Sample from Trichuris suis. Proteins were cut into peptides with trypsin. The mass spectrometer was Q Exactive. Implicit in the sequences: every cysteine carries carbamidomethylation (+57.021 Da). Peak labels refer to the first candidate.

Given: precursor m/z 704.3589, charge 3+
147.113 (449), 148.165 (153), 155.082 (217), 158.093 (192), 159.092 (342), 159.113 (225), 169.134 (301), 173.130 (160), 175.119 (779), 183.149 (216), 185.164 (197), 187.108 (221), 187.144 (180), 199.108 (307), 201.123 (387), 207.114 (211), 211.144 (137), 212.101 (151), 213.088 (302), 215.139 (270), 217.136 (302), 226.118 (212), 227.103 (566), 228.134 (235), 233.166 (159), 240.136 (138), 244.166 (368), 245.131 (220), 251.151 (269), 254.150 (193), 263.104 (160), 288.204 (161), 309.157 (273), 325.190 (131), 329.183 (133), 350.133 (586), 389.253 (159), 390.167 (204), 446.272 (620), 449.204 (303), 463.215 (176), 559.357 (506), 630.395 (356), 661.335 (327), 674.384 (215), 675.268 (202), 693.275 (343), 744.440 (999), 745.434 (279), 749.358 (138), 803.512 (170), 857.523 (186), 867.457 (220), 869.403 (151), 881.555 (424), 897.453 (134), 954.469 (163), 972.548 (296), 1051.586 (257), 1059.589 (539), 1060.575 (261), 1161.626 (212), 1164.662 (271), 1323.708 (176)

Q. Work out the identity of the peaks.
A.
m/z 175.119: y1
m/z 288.204: y2
m/z 389.253: y3
m/z 446.272: y4
m/z 559.357: y5
m/z 630.395: y6
m/z 744.440: y7
m/z 857.523: y8
m/z 972.548: y9
m/z 1059.589: y10
m/z 187.108: b2
m/z 449.204: b4
m/z 158.093: y1-NH3
m/z 954.469: y17-NH3(2+)
m/z 159.113: a2
m/z 350.133: int. SFD
m/z 390.167: int. PEY
m/z 693.275: int. PEYTSD

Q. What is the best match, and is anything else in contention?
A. VSFDIPEYTSDINALGTLR (confidence 0.99)

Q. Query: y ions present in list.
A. y1, y2, y3, y4, y5, y6, y7, y8, y9 and y10.

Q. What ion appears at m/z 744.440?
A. Identity of m/z 744.440: y7 - the last 7 residues (NALGTLR), charge 1+.